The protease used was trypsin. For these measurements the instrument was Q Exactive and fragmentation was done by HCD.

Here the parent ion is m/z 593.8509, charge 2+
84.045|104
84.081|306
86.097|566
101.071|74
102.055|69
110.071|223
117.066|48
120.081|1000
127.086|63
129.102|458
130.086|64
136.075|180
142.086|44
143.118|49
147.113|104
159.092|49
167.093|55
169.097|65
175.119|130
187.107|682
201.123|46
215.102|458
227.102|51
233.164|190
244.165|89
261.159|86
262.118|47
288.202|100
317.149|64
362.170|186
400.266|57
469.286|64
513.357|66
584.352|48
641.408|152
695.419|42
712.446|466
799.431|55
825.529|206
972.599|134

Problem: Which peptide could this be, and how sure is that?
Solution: DVFLAQIRPK (high)

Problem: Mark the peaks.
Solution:
- 147.113: y1
- 244.165: y2
- 400.266: y3
- 641.408: y5
- 712.446: y6
- 825.529: y7
- 972.599: y8
- 215.102: b2
- 362.170: b3
- 129.102: y1-H2O
- 130.086: y1-NH3
- 695.419: y6-NH3
- 187.107: a2
- 233.164: internal FL-CO
- 261.159: internal FL
- 469.286: internal AQIR
- 84.045: imm Q-NH3
- 84.081: imm K-NH3
- 86.097: imm L/I
- 101.071: imm Q
- 120.081: imm F

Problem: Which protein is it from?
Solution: Lipopolysaccharide export system permease protein LptF (lptF, P0AFA0), residues 171 to 180.

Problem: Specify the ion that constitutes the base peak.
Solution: Peak m/z 120.081 -> imm F: the immonium ion of phenylalanine.

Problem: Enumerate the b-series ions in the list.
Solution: b2 and b3.

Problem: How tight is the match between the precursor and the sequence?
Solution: Error in ppm: +0.2 (calculated m/z 593.8508).